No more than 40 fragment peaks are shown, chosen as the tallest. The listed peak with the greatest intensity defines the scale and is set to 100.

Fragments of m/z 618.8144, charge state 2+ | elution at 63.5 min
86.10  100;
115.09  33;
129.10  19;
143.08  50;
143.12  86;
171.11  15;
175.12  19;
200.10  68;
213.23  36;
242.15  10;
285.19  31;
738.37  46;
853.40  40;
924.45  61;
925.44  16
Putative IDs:
1. AAGIADSFTVER (very strong)
Modified residues: none
Chemical formula: C53H85N15O19
Mass error: -0.3 ppm
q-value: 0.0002
Observed mass: 1235.614 Da
What each peak is: 86.10 imm L/I, 115.09 a2, 143.08 b2, 143.12 int GI-28, 171.11 int GI, 175.12 y1, 200.10 b3, 242.15 int AGI, 738.37 y6, 853.40 y7, 924.45 y8

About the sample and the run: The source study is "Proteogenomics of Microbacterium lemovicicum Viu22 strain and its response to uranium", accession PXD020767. The sample material stems from Microbacterium sp. LEw-1055. Sample details: strain: Viu22. The proteins underwent trypsin digestion. Note that the instrument was Q Exactive HF.